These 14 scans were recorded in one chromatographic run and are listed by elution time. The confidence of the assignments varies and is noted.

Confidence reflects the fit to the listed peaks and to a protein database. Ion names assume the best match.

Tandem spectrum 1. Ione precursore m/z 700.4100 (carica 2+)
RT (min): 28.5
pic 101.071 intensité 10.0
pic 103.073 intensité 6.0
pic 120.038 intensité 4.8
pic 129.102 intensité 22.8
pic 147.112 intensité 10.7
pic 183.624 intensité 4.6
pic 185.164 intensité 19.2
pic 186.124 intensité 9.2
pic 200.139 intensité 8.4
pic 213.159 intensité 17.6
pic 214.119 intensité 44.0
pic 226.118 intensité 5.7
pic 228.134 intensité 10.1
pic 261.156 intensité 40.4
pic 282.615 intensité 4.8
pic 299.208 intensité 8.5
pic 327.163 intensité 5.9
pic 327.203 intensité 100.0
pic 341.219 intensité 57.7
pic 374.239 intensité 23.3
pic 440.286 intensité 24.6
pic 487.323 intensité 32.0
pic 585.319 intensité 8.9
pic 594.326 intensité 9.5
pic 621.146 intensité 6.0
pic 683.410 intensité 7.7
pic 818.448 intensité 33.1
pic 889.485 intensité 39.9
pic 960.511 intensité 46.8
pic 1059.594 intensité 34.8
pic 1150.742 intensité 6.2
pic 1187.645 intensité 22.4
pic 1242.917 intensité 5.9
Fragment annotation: y7 818.448; y8 +A 889.485; y9 +A 960.511; y10 +V 1059.594; y11 +Q 1187.645; y11^2 594.326; b2 +VI 213.159; b3 +Q 341.219; b4 +V 440.286; y11-H2O^2 585.319; a2 185.164; internal QV-CO 200.139; internal QV 228.134; internal LK[Carbamidomethyl] 299.208; imm Q 101.071
Call: VIQVAAGSSNLK[Carbamidomethyl]R
Match confidence: 0.35
Close rivals: another sequence or form [0.65]

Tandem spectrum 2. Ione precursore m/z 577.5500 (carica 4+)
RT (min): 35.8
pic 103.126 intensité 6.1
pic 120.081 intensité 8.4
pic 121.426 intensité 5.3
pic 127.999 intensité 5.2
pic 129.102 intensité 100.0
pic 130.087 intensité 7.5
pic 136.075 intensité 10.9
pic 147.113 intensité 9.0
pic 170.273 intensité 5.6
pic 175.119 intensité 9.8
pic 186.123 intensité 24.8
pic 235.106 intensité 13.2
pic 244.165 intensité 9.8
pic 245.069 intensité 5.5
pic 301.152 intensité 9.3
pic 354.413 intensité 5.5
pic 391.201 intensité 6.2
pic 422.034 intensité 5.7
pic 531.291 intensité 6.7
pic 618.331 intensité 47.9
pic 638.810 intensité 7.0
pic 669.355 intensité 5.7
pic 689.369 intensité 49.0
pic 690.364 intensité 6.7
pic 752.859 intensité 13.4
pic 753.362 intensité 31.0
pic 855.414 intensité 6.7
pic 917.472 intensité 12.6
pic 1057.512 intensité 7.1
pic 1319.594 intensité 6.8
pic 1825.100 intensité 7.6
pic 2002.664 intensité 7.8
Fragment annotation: y1 +K 147.113; y4 +NNR 531.291; y5 +S 618.331; y6 +A 689.369; y8 +DI 917.472; y18^3 669.355; b2 +GK 186.123; b3 +D 301.152; b12^2 638.810; b14^2 +LD 752.859; y1-H2O 129.102; y1-NH3 130.087; internal FS 235.106; imm F 120.081; b14^2+i 753.362
Call: GKDFSGRPQMATLDIASNNRK selected as M+1
Match confidence: 0.90

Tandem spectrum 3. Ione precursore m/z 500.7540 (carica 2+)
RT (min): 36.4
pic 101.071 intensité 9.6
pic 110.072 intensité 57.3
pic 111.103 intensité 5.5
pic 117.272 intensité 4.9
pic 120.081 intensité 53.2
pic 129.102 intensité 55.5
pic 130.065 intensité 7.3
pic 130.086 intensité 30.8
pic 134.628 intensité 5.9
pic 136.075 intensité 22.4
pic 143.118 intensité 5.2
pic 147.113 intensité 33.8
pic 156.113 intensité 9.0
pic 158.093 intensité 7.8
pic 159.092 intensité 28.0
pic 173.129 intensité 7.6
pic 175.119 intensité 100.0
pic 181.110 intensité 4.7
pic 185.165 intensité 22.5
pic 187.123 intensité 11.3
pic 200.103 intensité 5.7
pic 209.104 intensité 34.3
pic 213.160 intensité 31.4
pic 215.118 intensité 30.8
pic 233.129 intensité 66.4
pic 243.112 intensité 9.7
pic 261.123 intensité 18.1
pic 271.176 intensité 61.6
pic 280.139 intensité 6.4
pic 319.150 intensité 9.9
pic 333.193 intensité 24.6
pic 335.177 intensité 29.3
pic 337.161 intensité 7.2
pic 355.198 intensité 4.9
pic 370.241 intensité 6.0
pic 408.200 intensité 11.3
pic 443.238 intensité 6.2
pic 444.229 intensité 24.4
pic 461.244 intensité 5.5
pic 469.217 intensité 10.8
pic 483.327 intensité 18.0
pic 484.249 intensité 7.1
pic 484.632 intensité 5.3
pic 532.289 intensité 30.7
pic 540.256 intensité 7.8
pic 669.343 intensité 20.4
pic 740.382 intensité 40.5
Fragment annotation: y1 +K 147.113; y2 +W 333.193; y3 +Q 461.244; y4 +A 532.289; y5 +H 669.343; y5^2 335.177; y6 +A 740.382; y7^2 +F 444.229; b2 +[Acetyl]-AF 261.123; b4 +AH 469.217; b5 +A 540.256; y1-H2O 129.102; y1-NH3 130.086; y3-H2O 443.238; b2-H2O 243.112; a2 233.129; internal AQ 200.103; internal AH 209.104; internal AHA 280.139; internal HAQ 337.161; internal AHAQ 408.200; imm Q 101.071; imm H 110.072; imm F 120.081; imm W 159.092
Call: [Acetyl]-AFAHAQWK
Match confidence: 0.85
Close rivals: another sequence or form [0.15]

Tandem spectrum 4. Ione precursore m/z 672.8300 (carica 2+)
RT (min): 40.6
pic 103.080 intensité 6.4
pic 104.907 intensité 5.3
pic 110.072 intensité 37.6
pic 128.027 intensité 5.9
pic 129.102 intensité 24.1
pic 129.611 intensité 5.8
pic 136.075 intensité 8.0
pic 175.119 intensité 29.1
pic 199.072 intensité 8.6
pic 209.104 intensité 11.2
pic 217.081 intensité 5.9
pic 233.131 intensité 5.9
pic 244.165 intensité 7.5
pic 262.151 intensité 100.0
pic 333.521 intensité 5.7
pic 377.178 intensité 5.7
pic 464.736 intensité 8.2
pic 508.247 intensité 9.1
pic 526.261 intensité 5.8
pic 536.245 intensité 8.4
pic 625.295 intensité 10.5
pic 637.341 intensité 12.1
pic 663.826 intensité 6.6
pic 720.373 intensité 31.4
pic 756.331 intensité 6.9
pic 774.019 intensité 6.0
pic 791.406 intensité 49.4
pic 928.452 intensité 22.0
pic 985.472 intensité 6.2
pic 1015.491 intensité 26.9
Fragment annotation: y1 +R 175.119; y2 +S 262.151; y3 +D 377.178; y6 +MVI 720.373; y7 +A 791.406; y8 +H 928.452; y8^2 464.736; y9 +S 1015.491; y9^2 508.247; b2 +[Acetyl]-SS 217.081; b6 625.295; b7 +M 756.331; b2-H2O 199.072; b5-H2O 536.245; precursor-H2O^2 663.826; internal HA 209.104; imm H 110.072
Call: [Acetyl]-SSLSHAMVIDSR
Match confidence: 0.90

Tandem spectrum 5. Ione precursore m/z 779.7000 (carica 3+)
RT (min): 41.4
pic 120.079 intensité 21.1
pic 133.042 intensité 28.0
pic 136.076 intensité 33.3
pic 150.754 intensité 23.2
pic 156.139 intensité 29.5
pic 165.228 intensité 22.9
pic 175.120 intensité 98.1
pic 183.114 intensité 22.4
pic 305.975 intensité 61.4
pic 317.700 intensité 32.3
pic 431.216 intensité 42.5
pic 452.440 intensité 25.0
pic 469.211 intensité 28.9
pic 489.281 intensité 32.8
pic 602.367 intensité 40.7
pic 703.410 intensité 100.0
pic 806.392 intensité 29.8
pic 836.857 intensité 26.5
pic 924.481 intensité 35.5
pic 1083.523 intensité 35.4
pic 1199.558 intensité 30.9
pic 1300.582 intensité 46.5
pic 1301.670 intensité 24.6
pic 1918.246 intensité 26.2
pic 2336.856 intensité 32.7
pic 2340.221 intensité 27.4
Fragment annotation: y1 +R 175.120; y4 +SQV 489.281; y5 +I 602.367; y6 +T 703.410; y9 +C[Carbamidomethyl]GY 1083.523; b6 806.392; b7^2 +M 469.211; imm C(cam) 133.042; imm Y 136.076
Call: RNEKYDMVTDC[Carbamidomethyl]GYTISQVR selected as M+2
Match confidence: 0.90

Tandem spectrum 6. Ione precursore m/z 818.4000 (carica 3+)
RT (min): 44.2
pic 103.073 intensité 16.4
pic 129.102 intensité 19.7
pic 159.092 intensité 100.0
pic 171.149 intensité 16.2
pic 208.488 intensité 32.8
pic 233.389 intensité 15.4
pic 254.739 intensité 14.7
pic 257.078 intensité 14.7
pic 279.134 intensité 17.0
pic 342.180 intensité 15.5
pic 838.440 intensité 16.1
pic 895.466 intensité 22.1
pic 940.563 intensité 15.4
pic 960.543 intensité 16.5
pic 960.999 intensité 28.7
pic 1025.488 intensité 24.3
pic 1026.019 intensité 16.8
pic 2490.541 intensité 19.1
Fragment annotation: y8 960.543; y14^2 838.440; y15^2 +N 895.466; y16^2 +M 960.999; imm W 159.092
Call: ESWEMNSEEKLEQSTIVKER selected as M+1
Match confidence: 0.60
Close rivals: another sequence or form [0.40]

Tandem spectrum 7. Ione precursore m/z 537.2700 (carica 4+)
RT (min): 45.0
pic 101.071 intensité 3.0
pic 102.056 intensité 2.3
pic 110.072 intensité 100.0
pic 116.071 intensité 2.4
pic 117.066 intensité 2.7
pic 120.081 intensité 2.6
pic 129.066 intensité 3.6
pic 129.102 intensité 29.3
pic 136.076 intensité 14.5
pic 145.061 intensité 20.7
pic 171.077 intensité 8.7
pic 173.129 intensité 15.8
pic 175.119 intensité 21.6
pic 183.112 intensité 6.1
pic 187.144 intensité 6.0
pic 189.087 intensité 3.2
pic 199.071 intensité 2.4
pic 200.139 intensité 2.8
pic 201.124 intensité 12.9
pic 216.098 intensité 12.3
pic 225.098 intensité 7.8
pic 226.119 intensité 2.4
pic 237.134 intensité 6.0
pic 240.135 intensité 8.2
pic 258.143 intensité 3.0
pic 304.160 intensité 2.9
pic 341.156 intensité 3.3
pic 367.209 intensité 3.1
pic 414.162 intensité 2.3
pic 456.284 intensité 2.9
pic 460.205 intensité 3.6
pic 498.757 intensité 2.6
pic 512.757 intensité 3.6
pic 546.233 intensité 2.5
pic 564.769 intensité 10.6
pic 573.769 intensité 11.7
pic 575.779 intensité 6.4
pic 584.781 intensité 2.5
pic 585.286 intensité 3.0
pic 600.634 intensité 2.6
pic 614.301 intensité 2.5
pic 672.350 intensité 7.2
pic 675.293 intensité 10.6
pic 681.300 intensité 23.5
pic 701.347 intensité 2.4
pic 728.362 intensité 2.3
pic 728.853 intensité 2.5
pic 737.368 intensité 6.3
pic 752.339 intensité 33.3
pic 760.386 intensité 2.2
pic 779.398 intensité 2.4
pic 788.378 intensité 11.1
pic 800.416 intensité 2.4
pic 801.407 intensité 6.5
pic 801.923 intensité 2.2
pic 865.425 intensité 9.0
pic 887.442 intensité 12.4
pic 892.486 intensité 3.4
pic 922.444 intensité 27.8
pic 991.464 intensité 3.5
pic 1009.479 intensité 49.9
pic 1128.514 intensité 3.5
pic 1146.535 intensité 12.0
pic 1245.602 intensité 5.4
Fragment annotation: y1 +R 175.119; y2 +E 304.160; y5 +YT[Dehydrated]M 681.300; y5^2 341.156; y6 +A 752.339; y7 +L 865.425; y8 +G 922.444; y9 +S 1009.479; y10 +H 1146.535; y10^2 573.769; y11 +V 1245.602; y13^2 +DI 737.368; y14^2 +K 801.407; b2 +IS 201.124; b3 +G 258.143; b8 788.378; y9-H2O 991.464; y10-H2O 1128.514; y10-H2O^2 564.769; y11-H2O^2 614.301; y13-H2O^2 728.362; y13-NH3^2 728.853; b2-H2O 183.112; b3-H2O 240.135; a2 173.129; a8 760.386; internal GA-CO 101.071; internal SG-CO 117.066; internal GA 129.066; internal SG 145.061; internal SGA 216.098; internal HS 225.098; internal VH 237.134; internal KDIV 456.284; internal SEKD 460.205; imm E 102.056; imm H 110.072; imm Y 136.076
Call: ISGASEKDIVHSGLAYT[Dehydrated]MER
Match confidence: 0.85
Close rivals: another sequence or form [0.15]

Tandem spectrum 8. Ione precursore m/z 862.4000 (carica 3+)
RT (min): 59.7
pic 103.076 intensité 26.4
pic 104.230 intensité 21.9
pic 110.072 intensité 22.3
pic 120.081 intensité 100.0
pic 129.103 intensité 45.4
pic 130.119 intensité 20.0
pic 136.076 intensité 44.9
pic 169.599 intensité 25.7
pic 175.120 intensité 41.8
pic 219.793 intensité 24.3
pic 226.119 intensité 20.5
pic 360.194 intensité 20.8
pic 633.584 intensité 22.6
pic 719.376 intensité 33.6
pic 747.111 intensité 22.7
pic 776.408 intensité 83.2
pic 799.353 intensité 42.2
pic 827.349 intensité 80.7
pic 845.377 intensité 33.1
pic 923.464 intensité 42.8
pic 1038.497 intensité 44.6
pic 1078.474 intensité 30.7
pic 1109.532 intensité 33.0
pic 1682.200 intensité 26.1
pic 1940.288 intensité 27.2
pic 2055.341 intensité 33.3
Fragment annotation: y1 +R 175.120; y6 719.376; y6^2 360.194; y7 +G 776.408; y8 +F 923.464; y9 +D 1038.497; y10 +A 1109.532; b6 827.349; b9 +PPG 1078.474; a6 799.353; internal PQ 226.119; imm F 120.081; imm Y 136.076
Call: FMRDNYPPGFSYADFGPQFTAR selected as M+1
Match confidence: 0.90

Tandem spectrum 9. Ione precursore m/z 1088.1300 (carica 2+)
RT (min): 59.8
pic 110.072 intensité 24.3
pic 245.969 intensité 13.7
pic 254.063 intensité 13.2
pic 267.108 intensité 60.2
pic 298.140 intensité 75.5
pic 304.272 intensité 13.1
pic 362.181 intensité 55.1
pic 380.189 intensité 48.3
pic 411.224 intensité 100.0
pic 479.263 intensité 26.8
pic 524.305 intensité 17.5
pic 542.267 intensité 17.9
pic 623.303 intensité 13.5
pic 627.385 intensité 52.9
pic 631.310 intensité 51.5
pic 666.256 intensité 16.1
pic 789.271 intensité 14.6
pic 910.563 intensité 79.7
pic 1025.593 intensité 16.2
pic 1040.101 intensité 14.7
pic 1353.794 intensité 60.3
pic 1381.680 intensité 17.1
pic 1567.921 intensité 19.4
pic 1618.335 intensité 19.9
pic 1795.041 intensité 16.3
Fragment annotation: y5 627.385; y8 +GLI 910.563; y9 +D 1025.593; y12 +SLK 1353.794; y14 +TL 1567.921; y16 +VQ 1795.041; b2 +HE 267.108; b3 +I 380.189; b4 +V 479.263; b3-H2O 362.181; imm H 110.072
Call: HEIVQTLSLKDGLIPLEIR selected as M+1
Match confidence: 0.90

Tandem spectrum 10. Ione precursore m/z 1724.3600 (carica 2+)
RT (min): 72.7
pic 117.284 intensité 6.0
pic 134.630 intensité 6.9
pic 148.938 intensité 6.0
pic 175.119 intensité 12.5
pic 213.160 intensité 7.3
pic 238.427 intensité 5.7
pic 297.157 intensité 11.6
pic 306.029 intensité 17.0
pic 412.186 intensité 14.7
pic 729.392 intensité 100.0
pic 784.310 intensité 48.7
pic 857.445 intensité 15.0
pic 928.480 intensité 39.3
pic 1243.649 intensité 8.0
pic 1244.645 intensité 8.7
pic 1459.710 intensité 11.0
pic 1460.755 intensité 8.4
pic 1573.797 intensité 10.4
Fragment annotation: y1 +R 175.119; y6 729.392; y7 +Q 857.445; y8 +A 928.480; y11 +TTL 1243.649; y13 +SE 1459.710; b2 +VL 213.160; internal PAQ 297.157; y11+i 1244.645
Call: VLLPAQDQEDPEEFYVLSETTLAQPQSLER selected as M+2
Match confidence: 0.55
Close rivals: another sequence or form [0.45]

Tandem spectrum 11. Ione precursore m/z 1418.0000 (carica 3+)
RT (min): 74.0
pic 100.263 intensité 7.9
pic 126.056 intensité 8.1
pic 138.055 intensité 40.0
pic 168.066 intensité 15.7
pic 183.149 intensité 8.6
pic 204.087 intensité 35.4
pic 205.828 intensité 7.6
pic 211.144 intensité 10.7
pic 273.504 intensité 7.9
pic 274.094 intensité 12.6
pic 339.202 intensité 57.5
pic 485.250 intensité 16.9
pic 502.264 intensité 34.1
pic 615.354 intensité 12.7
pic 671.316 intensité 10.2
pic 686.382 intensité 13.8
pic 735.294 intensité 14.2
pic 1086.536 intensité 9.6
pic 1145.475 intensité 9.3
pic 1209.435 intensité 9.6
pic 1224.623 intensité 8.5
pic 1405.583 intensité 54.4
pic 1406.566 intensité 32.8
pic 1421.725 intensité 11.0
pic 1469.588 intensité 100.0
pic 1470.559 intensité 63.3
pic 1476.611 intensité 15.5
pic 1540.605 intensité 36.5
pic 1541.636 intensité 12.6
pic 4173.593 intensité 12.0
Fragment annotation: y3 +YFR 485.250; y5 +GE 671.316; y12 1469.588; y12^2 735.294; y13 +A 1540.605; b13 1421.725; y12-CH4SO 1405.583; y13-CH4SO 1476.611; internal PLQ 339.202; internal PLQY 502.264; internal PLQYLA 686.382
Call: LTDADAMKYTIVVSATASDAAPLQYLAPYSGC[Carbamidomethyl]SM[Oxidation]GEYFR selected as M+2
Match confidence: 0.55
Close rivals: another sequence or form [0.45]

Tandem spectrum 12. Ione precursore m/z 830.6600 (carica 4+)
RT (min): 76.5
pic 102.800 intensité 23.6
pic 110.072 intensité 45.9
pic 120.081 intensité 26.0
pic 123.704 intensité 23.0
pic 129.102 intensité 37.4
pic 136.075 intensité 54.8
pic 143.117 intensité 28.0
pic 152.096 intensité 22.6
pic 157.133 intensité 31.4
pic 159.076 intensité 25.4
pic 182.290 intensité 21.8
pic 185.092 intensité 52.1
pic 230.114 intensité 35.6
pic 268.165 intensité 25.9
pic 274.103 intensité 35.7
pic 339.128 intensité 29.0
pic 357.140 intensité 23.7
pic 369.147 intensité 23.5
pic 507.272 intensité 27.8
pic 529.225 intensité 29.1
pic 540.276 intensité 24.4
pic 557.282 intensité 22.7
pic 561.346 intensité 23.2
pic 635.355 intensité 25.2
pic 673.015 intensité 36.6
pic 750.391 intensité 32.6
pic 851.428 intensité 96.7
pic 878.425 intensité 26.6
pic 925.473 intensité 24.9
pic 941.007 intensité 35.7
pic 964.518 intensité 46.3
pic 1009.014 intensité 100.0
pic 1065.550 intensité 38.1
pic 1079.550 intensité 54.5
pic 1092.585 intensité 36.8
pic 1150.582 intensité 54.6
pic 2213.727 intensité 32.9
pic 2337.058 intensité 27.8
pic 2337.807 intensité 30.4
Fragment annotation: y4 507.272; y5 +K 635.355; y6 +D 750.391; y7 +T 851.428; y8 +I 964.518; y9 +D 1079.550; y9^2 540.276; y10 +A 1150.582; y18^2 1009.014; y18^3 673.015; y19^2 +I 1065.550; b3 +N[Deamidated]GT 274.103; b4-H2O 357.140; b6-H2O 529.225; b22-H2O 2337.058; internal GT 159.076; imm H 110.072; imm F 120.081; imm Y 136.075
Call: N[Deamidated]GTTTAC[Carbamidomethyl]YFATIHTDSSLLLADITDKFGQR selected as M+1
Match confidence: 0.90

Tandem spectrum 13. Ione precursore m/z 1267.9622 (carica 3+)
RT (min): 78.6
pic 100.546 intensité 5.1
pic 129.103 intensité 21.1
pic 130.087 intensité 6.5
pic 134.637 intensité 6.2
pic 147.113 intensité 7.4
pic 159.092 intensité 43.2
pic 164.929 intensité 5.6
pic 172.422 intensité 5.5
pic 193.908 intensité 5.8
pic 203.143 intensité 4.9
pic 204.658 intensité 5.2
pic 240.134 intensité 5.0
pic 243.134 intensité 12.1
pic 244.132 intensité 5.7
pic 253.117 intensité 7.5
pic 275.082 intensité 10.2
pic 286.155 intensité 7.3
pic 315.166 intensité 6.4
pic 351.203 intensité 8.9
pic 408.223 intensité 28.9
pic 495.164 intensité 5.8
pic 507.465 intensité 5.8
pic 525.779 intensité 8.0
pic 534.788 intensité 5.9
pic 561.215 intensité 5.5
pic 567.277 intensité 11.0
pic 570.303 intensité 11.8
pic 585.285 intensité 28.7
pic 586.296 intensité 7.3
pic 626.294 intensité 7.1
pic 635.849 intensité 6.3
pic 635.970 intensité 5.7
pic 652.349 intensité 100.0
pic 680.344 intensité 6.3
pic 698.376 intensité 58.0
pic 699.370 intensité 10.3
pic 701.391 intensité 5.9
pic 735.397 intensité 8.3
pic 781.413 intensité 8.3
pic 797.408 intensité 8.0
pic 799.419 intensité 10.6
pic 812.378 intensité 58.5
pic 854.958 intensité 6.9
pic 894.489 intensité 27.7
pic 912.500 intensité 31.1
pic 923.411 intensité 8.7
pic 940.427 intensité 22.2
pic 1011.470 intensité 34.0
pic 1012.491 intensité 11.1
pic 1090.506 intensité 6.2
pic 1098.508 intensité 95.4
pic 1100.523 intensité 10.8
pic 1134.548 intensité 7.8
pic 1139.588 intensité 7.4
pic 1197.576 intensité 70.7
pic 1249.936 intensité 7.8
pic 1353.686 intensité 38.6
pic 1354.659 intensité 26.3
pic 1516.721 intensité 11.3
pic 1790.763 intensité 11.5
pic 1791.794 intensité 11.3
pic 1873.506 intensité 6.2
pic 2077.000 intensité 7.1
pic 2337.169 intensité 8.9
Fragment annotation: y1 +K 147.113; y3 +GF 351.203; y4 +G 408.223; y6 +PF 652.349; y7 +C[Carbamidomethyl] 812.378; y8 +Q 940.427; y9 +A 1011.470; y10 +S 1098.508; y11 +V 1197.576; y13 +GV 1353.686; y14 +Y 1516.721; b5 585.285; b6 +I 698.376; b7 +T 799.419; b8 +I 912.500; b12^2 635.849; b14^2 +QA 735.397; y1-H2O 129.103; y1-NH3 130.087; y8-NH3 923.411; b2-H2O 253.117; b5-H2O 567.277; b7-H2O 781.413; b8-H2O 894.489; b10-H2O^2 534.788; b11-H2O 1139.588; b11-H2O^2 570.303; b17-H2O^2 854.958; a2 243.134; internal NC[Carbamidomethyl] 275.082; internal VW 286.155; internal DKA 315.166; internal NC[Carbamidomethyl]YG 495.164; imm W 159.092
Call: [Acetyl]-DIDKAITISSALQAGTVWVNC[Carbamidomethyl]YGVVSAQC[Carbamidomethyl]PFGGFK
Match confidence: 0.75
Close rivals: DIDK[Acetyl]AITISSALQAGTVWVNC[Carbamidomethyl]YGVVSAQC[Carbamidomethyl]PFGGFK [0.05]; another sequence or form [0.20]

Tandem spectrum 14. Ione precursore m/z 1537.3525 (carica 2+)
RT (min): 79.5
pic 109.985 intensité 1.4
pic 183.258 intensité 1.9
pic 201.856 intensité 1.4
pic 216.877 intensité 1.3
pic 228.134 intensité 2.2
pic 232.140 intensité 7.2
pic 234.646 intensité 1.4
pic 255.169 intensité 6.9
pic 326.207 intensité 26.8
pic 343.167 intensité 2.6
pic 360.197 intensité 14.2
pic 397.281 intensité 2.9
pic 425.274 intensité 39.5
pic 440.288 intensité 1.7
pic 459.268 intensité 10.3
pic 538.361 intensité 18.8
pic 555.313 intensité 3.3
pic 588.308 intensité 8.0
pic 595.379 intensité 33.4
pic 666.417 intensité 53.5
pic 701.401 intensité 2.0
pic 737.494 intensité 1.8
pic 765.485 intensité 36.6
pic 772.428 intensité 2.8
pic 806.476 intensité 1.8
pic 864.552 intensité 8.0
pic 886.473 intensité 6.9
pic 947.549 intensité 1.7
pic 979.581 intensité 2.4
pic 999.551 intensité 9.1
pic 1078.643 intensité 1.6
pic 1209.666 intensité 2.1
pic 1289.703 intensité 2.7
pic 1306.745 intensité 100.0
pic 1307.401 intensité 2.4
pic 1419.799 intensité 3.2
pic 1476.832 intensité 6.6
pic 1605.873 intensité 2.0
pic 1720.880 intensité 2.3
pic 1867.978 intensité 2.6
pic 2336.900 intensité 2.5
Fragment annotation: y2 +GR 232.140; y3 +Q 360.197; y4 +V 459.268; y5 +E 588.308; y7 +AL 772.428; y8 +N 886.473; y9 +L 999.551; y12 +PPI 1306.745; y14 +GL 1476.832; y15 +E 1605.873; y17 +FD 1867.978; b2 +[Acetyl]-IV 255.169; b3 +A 326.207; b4 +V 425.274; b5 +I 538.361; b6 +G 595.379; b7 +A 666.417; b8 +V 765.485; b9 +V 864.552; b10 +D 979.581; b11 +V 1078.643; y3-NH3 343.167; y12-NH3 1289.703; a4 397.281; a8 737.494; internal VQ 228.134
Call: [Acetyl]-IVAVIGAVVDVQFDEGLPPILNALEVQGR
Match confidence: 0.90

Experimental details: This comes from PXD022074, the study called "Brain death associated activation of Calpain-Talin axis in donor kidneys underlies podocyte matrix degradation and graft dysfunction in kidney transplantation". Sample source (organism): Homo sapiens. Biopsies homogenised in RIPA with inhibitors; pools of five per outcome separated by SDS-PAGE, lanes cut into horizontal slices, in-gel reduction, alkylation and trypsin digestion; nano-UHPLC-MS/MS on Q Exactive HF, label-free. Recorded for this sample: run type: fraction series; material: kidney cortex biopsy, pooled; fraction: gel slice 13. Protease: trypsin. Mass spectrometer: Q Exactive HF.